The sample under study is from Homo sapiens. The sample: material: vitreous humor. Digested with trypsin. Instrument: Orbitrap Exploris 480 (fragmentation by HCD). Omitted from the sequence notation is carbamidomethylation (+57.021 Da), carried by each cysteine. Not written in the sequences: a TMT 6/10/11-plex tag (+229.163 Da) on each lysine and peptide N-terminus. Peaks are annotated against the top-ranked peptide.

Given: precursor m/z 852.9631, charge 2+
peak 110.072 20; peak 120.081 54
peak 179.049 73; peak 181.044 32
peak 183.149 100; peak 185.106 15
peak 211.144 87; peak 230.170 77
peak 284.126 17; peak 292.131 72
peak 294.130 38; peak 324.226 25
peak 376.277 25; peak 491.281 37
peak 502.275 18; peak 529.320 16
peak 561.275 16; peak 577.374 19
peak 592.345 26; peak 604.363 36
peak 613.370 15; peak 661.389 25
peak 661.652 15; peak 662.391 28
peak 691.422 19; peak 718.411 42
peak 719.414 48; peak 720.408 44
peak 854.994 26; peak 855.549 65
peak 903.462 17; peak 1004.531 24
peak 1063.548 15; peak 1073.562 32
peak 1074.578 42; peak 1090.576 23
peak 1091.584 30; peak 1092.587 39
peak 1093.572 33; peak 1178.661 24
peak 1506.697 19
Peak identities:
179.049 y1 +C
292.131 y2 +L
502.275 y4 +PI
491.281 b2 +FN
604.363 b3 +I
661.389 b4 +G
718.411 b5 +G
1090.576 b9
324.226 int IPI
120.081 imm(F)
230.170 whole tag
1091.584 b9+i
1092.587 b9+2i
Assignment: FNIGGPTSSIPILC
Match probability: 99%
Modifications: only the fixed ones
Formula: C74[13C]4H126N17[15N]O22S
Calculated monoisotopic mass: 1703.9119 Da
Precursor mass error: -0.2 ppm
Matched intensity: 39%
From protein: Retinol-binding protein 3 (RBP3, P10745)
Organism: Homo sapiens
Order not shown by the fragments: F1-N2, P6-S9, P11-I12